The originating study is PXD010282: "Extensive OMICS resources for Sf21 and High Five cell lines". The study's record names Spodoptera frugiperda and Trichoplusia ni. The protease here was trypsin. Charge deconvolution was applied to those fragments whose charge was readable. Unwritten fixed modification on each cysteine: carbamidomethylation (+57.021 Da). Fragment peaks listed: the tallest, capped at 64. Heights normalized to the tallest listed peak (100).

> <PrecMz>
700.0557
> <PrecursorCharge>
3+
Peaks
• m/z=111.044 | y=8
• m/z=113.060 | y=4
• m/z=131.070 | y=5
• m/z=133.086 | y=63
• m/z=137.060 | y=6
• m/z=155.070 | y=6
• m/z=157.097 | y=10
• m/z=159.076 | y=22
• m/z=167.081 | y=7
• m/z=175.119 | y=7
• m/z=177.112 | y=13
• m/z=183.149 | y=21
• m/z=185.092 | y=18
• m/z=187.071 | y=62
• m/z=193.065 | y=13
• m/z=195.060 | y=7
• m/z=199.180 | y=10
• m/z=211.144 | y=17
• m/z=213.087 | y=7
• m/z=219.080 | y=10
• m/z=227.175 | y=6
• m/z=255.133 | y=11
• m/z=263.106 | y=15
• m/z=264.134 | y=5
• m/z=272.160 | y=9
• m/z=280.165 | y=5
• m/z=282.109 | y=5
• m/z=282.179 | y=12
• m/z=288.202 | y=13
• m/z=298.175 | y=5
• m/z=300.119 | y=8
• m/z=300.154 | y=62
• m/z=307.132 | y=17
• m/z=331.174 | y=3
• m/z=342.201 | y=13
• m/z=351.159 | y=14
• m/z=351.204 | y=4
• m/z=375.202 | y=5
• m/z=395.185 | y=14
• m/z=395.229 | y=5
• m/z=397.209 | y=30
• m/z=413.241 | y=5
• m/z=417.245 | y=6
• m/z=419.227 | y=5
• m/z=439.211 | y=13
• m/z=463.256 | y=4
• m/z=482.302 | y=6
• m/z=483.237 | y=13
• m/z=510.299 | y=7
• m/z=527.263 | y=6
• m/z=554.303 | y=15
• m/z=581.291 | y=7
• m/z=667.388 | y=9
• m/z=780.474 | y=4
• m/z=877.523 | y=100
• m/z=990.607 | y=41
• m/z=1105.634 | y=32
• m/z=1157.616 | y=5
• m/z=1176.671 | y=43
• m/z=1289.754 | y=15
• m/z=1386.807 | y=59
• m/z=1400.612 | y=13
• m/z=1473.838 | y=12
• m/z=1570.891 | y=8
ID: DALLDPSPLADLPLLHELR 99%
Precursor mass error: -0.8 ppm; Intensity explained: 71%; Backbone bonds with an ion: 17 of 18; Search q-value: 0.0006
Peak labels: [(157.10, "int(PS-CO)"), (159.08, "a2"), (167.08, "int(PS-H2O)"), (175.12, "y1"), (183.15, "int(PL-CO)"), (185.09, "int(PS)"), (187.07, "b2"), (199.18, "int(LL-CO)"), (211.14, "int(PL)"), (213.09, "int(DP)"), (227.18, "int(LL)"), (272.16, "a3"), (280.17, "int(SPL-H2O)"), (282.11, "int(DPS-H2O)"), (282.18, "int(PLA)"), (288.20, "y2"), (298.18, "int(SPL)"), (300.12, "int(DPS)"), (300.15, "b3"), (342.20, "int(LLD)"), (395.23, "b4-H2O"), (397.21, "int(PLAD)"), (413.24, "b4"), (417.25, "y3"), (510.30, "int(PLADL)"), (554.30, "y4"), (581.29, "int(PSPLAD)"), (667.39, "y5"), (780.47, "y6"), (877.52, "y7"), (990.61, "y8"), (1105.63, "y9"), (1176.67, "y10"), (1289.75, "y11"), (1386.81, "y12"), (1473.84, "y13"), (1570.89, "y14")]